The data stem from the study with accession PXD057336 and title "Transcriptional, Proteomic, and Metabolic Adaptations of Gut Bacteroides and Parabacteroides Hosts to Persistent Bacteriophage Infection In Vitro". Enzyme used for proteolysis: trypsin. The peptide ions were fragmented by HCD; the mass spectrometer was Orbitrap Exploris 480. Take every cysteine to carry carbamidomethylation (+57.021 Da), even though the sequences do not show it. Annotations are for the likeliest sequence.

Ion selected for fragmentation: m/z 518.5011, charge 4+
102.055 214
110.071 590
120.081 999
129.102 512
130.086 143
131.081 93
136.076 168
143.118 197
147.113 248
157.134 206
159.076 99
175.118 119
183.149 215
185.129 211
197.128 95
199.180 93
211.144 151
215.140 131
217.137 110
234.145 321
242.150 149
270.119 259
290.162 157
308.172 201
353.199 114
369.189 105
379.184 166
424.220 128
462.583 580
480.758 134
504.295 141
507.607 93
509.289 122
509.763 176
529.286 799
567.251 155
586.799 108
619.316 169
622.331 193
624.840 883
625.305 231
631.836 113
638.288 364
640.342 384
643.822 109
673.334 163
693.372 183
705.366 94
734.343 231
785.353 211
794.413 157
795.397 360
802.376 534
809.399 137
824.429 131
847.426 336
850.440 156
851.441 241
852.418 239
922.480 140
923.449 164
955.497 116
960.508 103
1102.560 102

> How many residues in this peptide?
19 residues in total.

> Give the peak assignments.
| m/z | ion |
|---|---|
| 110.07 | immonium H |
| 120.08 | immonium F |
| 129.10 | y_1-H2O |
| 130.09 | y_1-NH3 |
| 131.08 | a_2 |
| 147.11 | y_1 |
| 159.08 | b_2 |
| 234.15 | y_2 |
| 424.22 | y_7 2+ |
| 480.76 | y_8 2+ |
| 529.29 | y_9 2+ |
| 567.25 | b_6 |
| 586.80 | y_10 2+ |
| 619.32 | y_5 |
| 638.29 | b_7 |
| 643.82 | y_11 2+ |
| 734.34 | y_6 |
| 785.35 | b_8 |
| 847.43 | y_7 |
| 960.51 | y_8 |

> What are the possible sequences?
ASGHVDAFNDPLIDNRDSK (99%)
Likely interfering peptide: KVMQGEEIGTLVHN/3 at m/z 518.94, with y_2 270.12, y_3 369.19, y_6 640.34, b_6 673.33, b_7 802.38